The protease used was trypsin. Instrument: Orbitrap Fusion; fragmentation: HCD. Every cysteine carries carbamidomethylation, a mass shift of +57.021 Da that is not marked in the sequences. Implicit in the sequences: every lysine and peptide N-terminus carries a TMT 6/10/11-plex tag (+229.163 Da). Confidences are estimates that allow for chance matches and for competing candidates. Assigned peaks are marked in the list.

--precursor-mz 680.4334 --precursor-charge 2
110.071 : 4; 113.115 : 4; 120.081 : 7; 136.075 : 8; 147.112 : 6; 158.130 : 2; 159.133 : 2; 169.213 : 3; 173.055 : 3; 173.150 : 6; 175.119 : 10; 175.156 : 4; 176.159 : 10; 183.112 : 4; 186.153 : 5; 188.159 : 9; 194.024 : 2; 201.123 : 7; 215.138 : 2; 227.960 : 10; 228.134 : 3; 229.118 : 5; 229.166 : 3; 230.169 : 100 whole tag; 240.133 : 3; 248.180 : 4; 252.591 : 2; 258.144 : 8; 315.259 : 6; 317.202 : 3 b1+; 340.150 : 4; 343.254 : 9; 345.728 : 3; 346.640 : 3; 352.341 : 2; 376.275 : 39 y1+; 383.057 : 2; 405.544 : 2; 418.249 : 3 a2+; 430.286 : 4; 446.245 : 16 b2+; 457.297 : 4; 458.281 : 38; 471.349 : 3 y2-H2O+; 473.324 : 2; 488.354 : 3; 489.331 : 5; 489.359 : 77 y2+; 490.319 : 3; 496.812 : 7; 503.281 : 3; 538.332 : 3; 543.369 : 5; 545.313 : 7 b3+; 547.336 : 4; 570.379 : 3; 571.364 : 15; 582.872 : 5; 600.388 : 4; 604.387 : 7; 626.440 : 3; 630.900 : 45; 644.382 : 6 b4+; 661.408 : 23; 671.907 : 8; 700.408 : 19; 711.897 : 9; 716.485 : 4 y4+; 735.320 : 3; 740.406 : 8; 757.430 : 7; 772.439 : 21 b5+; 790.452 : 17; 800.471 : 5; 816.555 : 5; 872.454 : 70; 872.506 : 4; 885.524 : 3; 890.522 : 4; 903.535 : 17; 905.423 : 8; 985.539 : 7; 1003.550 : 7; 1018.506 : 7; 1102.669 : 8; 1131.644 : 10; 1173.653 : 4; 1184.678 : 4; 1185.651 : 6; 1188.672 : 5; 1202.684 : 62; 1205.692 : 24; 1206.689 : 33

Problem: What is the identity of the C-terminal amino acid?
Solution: Lysine (K).

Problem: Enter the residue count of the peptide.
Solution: A total of 8 residues.

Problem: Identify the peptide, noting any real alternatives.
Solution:
  SEVVQVIK (98%)

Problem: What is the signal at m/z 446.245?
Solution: The ion at m/z 446.245 is b2+, corresponding to the first 2 residues (SE), charge 1+.

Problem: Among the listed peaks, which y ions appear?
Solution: y1, y2 and y4.

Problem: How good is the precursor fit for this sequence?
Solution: The computed m/z is 680.4342; the error is therefore -1.2 ppm.

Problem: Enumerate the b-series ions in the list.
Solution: b1, b2, b3, b4 and b5.